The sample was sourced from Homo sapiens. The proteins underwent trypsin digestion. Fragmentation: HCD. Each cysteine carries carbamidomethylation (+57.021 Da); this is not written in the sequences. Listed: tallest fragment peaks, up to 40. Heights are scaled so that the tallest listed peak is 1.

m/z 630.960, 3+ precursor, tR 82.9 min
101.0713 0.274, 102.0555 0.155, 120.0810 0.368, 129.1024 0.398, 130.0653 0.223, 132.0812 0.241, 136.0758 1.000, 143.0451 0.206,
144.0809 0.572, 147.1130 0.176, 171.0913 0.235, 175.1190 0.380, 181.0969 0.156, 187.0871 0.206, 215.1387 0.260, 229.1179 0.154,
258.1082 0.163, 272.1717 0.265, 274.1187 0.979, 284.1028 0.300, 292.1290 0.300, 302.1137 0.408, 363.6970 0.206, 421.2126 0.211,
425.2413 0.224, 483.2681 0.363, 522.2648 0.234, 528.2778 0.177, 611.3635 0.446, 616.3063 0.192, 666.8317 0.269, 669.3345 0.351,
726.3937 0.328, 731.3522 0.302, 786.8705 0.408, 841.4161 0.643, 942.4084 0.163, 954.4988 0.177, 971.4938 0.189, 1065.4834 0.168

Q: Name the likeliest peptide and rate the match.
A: DWQEGGYTIN[Deamidated]DKPNPR (very high)

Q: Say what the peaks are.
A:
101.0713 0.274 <imm(Q)>, 102.0555 0.155 <imm(E)>, 120.0810 0.368 <unknown>, 129.1024 0.398 <unknown>, 130.0653 0.223 <unknown>, 132.0812 0.241 <unknown>, 136.0758 1.000 <imm(Y)>, 143.0451 0.206 <unknown>,
144.0809 0.572 <unknown>, 147.1130 0.176 <unknown>, 171.0913 0.235 <unknown>, 175.1190 0.380 <y1>, 181.0969 0.156 <unknown>, 187.0871 0.206 <unknown>, 215.1387 0.260 <int. TI>, 229.1179 0.154 <int. IN[Deamidated]>,
258.1082 0.163 <int. QE>, 272.1717 0.265 <y2>, 274.1187 0.979 <a2>, 284.1028 0.300 <b2-H2O>, 292.1290 0.300 <unknown>, 302.1137 0.408 <b2>, 363.6970 0.206 <y6++>, 421.2126 0.211 <y7++>,
425.2413 0.224 <unknown>, 483.2681 0.363 <y4>, 522.2648 0.234 <unknown>, 528.2778 0.177 <y9++>, 611.3635 0.446 <y5>, 616.3063 0.192 <unknown>, 666.8317 0.269 <y12++>, 669.3345 0.351 <unknown>,
726.3937 0.328 <y6>, 731.3522 0.302 <y13++>, 786.8705 0.408 <y14-NH3++>, 841.4161 0.643 <y7>, 942.4084 0.163 <unknown>, 954.4988 0.177 <y8>, 971.4938 0.189 <unknown>, 1065.4834 0.168 <unknown>

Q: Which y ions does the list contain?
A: y1, y2, y4, y5, y6, y7, y8, y9, y12 and y13.